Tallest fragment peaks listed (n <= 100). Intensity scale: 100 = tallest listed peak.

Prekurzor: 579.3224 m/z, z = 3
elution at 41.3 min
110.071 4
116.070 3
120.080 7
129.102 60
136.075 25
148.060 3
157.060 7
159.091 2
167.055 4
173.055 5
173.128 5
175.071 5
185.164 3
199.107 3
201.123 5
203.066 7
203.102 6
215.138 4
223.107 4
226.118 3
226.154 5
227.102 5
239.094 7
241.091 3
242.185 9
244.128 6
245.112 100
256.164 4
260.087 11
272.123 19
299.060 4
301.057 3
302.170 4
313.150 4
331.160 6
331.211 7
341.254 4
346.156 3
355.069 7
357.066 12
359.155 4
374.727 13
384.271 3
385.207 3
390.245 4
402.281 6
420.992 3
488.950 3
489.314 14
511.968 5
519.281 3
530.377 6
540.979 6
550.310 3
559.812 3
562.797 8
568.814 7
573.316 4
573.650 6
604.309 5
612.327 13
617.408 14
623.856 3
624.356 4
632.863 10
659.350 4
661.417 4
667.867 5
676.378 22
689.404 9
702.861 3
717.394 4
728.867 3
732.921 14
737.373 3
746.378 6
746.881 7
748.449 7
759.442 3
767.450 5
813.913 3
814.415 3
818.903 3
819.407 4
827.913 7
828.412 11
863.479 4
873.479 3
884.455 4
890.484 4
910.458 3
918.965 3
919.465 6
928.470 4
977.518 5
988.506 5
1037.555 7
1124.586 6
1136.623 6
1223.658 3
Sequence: DGVIKVFNDMKVRKS - 99%
Precursor mass error: +0.2 ppm | Backbone bonds with an ion: 12 of 14 | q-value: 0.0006 | From protein: Cofilin-1 (CFL1, P23528) | Neutral mass: 1734.945 Da
Peak annotations: 120.080 immonium F | 173.055 b2 | 244.128 a3 | 272.123 b3 | 341.254 int. VIK | 374.727 y6++ | 384.271 int. KVR | 385.207 b4 | 390.245 y3 | 488.950 y12+++ | 489.314 y4 | 540.979 y14+++ | 562.797 y9++ | 573.316 p-H2O+++ | 573.650 p-NH3+++ | 612.327 y10++ | 617.408 y5 | 667.867 y11-NH3++ | 676.378 y11++ | 732.921 y12++ | 748.449 y6 | 759.442 b7 | 863.479 y7 | 873.479 b8 | 977.518 y8 | 988.506 b9 | 1124.586 y9 | 1223.658 y10

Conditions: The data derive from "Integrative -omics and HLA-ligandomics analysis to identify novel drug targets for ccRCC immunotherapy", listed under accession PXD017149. The sample is from Homo sapiens. Conditions of this sample: material: tumor tissue; clinical group: clear cell renal cell carcinoma; extract: HLA class II peptides (Tü39 and L243 immunoprecipitation). Protease treatment was omitted before the peptides were measured. Instrument: LTQ Orbitrap; fragmentation: HCD.